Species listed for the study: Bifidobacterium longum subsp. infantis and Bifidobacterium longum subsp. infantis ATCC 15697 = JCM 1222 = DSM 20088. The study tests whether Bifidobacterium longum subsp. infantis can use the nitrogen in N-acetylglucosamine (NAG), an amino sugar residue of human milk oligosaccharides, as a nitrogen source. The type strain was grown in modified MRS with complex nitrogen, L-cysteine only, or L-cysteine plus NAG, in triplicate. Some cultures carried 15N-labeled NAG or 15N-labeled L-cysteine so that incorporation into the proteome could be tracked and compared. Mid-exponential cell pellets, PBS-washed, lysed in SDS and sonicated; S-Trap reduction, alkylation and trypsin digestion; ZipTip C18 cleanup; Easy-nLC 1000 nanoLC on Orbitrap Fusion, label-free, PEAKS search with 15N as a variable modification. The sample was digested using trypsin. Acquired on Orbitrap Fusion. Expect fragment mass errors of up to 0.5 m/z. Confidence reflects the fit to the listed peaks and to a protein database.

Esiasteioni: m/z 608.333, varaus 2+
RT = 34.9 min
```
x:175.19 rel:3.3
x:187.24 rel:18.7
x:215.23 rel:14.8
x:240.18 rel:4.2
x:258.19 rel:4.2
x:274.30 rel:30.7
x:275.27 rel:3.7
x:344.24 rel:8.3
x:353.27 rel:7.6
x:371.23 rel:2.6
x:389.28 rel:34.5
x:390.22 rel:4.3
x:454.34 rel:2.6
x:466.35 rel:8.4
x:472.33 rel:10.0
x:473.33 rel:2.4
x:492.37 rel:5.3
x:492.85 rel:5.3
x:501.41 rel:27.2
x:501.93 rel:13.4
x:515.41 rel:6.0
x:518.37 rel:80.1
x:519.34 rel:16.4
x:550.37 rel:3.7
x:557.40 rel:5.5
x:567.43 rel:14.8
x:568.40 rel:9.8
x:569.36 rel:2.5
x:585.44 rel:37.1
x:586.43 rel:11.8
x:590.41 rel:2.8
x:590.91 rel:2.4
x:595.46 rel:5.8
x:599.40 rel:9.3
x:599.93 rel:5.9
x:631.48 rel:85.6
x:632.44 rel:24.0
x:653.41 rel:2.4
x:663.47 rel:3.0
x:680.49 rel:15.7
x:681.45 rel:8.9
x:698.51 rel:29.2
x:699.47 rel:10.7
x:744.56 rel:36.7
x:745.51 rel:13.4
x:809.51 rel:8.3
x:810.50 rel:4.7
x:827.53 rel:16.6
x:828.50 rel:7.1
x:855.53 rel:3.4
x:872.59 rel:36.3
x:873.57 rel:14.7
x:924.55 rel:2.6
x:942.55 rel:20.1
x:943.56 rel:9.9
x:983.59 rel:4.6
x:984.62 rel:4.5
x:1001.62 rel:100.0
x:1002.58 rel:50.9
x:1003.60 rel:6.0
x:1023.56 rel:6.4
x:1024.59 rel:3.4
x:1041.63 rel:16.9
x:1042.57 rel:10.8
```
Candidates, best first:
* TIEQLLEDVR: 99%
Modifications: none; Chemical formula: C52H90N14O19; Calculated monoisotopic mass: 1214.6507 Da; Intensity explained: 87%; Bond coverage: 8 of 9; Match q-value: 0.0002; Protein match: Carbamoyl phosphate synthase small chain (carA, B7GPW1); Order taken from the database: T1-I2
Explained peaks: y1 = 175.19; a2 = 187.24; b2 = 215.23; y2 = 274.30; b3 = 344.24; y3-H2O = 371.23; y3 = 389.28; y3 M+1 = 390.22; b4-H2O = 454.34; b4 = 472.33; b4 M+1 = 473.33; y8++ or y4-NH3 = 501.41; y4 = 518.37; y4 M+1 = 519.34; a5 = 557.40; b5-H2O = 567.43; b5 = 585.44; b5 M+1 = 586.43; p-H2O++ = 599.40; y5 = 631.48; y5 M+1 = 632.44; b6-H2O = 680.49; b6 = 698.51; b6 M+1 = 699.47; y6 = 744.56; y6 M+1 = 745.51; b7-H2O = 809.51; b7 = 827.53; b7 M+1 = 828.50; y7-NH3 = 855.53; y7 = 872.59; y7 M+1 = 873.57; b8-H2O = 924.55; b8 = 942.55; b8 M+1 = 943.56; y8-H2O = 983.59; y8 = 1001.62; y8 M+1 = 1002.58; b9-H2O = 1023.56; b9 = 1041.63; b9 M+1 = 1042.57